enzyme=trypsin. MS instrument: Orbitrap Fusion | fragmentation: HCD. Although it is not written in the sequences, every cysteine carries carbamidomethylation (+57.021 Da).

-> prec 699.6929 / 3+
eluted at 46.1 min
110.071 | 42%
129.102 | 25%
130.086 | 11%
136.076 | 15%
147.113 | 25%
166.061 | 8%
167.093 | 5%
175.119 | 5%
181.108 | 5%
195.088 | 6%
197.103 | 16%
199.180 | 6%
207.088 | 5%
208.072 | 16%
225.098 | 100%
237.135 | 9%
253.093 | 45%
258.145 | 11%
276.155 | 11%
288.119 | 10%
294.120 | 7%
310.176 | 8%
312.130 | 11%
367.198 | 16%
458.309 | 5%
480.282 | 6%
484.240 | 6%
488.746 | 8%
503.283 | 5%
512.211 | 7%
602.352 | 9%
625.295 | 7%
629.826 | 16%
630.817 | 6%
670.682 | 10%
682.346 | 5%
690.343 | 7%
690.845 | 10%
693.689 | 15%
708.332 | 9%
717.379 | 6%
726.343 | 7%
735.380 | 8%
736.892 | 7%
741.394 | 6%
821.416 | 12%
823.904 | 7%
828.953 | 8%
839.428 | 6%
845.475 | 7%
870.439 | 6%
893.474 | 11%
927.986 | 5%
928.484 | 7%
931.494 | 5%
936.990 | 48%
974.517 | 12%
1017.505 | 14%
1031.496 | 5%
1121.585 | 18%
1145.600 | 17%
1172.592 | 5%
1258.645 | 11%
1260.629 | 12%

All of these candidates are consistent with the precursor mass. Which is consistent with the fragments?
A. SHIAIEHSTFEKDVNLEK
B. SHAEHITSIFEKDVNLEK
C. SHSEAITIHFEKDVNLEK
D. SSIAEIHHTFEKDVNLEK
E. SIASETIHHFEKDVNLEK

Candidate C: SHSEAITIHFEKDVNLEK.

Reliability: 99%
Matched peaks:
immonium H 110.071
y1-H2O 129.102
y1-NH3 130.086
y1 147.113
a2 197.103
b2-H2O 207.088
b2 225.098
y2-H2O 258.145
y2 276.155
internal-SEA 288.119
b3-H2O 294.120
b3 312.130
b9++ 488.746
y4 503.283
b5 512.211
y5 602.352
b6 625.295
y10++ 629.826
y17+++ 670.682
b12++ 690.845
precursor-H2O+++ 693.689
b7-H2O 708.332
y6 717.379
b7 726.343
y12++ 736.892
b8-H2O 821.416
y14++ 828.953
b8 839.428
y7 845.475
y15++ 893.474
y16-H2O++ 927.986
y16-NH3++ 928.484
y16++ 936.990
y8 974.517
y9 1121.585
y10 1258.645